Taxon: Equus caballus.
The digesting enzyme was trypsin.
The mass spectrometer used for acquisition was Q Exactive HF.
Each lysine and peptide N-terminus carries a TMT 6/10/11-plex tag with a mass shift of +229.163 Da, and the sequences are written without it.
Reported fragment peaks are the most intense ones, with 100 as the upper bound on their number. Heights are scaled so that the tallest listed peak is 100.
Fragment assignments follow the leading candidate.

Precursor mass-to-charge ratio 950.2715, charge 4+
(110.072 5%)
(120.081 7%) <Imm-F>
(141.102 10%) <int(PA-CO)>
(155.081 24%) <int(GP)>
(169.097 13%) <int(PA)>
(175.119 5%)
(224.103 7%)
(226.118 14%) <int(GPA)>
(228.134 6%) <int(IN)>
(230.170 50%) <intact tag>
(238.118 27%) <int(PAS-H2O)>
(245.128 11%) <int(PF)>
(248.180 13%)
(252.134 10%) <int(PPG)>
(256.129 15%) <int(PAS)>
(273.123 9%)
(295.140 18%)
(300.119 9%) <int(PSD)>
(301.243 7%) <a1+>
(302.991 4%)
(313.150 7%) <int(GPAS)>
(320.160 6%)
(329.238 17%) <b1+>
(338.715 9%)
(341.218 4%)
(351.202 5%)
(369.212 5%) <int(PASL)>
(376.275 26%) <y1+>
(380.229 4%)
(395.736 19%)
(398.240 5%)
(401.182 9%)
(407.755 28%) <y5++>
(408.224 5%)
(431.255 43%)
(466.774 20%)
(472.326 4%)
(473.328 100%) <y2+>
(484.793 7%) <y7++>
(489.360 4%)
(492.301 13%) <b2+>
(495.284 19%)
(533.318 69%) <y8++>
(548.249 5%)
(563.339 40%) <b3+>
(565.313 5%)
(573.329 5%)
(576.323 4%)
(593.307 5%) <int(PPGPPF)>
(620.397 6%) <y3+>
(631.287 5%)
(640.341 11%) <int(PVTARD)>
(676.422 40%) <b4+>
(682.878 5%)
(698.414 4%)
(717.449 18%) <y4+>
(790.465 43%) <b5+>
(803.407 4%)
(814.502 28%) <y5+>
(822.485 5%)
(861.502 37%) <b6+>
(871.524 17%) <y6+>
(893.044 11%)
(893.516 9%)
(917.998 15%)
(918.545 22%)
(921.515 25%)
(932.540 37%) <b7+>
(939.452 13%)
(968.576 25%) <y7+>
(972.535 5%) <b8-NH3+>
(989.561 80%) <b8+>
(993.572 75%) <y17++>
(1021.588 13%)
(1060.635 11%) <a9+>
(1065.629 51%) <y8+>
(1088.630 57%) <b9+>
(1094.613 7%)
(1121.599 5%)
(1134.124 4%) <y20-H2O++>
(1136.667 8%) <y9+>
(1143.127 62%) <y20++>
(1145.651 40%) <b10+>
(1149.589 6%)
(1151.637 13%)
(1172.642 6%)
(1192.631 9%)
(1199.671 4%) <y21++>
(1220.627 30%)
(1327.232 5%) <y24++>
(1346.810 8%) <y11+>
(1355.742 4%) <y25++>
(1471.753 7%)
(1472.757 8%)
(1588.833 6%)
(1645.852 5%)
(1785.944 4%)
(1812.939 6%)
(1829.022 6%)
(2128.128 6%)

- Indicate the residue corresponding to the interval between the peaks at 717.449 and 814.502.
  The difference is 97.053, which corresponds to proline (P), residue mass 97.053.

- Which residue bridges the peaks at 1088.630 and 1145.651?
  Taking the difference yields 57.021, in agreement with glycine (G), residue mass 57.021.

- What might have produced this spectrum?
  VYAINAAGVGPASLPSDPVTARDPIAPPGPPFPK [very strong, 99%]